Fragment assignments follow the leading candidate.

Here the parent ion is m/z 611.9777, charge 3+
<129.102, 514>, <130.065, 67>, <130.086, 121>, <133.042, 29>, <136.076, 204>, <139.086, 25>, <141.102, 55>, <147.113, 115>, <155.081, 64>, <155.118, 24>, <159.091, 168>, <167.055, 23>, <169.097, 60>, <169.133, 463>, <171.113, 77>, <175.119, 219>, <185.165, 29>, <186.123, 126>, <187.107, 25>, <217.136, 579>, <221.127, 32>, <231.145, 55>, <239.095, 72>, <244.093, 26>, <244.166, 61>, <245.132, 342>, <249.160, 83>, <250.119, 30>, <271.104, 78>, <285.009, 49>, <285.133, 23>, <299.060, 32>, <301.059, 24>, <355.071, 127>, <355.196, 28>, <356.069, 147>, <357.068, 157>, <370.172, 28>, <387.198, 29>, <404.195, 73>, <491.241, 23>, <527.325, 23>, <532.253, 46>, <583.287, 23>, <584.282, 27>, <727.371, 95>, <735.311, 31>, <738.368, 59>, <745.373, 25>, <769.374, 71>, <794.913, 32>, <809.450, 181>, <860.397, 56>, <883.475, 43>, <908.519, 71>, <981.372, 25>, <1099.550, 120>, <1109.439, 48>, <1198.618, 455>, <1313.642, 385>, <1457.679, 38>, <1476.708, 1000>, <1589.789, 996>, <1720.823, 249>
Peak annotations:
175.12 y1
387.20 y3
727.37 y7
883.48 y8
1313.64 y12
1476.71 y13
1589.79 y14
1720.82 y15
245.13 b2
370.17 y3-NH3
491.24 y9-NH3²⁺
217.14 a2
169.10 int. VS-H2O
187.11 int. VS
136.08 imm(Y)
Likeliest peptide: LMIYEVSN(deam)RPSGVPDR, likely; or LMIYEVSNRPSGVPDR with an M+1 precursor, long shot
Deamidation and a 13C precursor both add about 1 Da.
Protein match: Immunoglobulin lambda variable 2-18 (IGLV2-18, A0A075B6J9)

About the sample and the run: The sample was sourced from Homo sapiens. Conditions of this sample: material: cerebrospinal fluid. Digestion protease: trypsin. Spectra were acquired on Q Exactive. Fragment m/z values are singly charged equivalents where a charge could be assigned, and as recorded otherwise.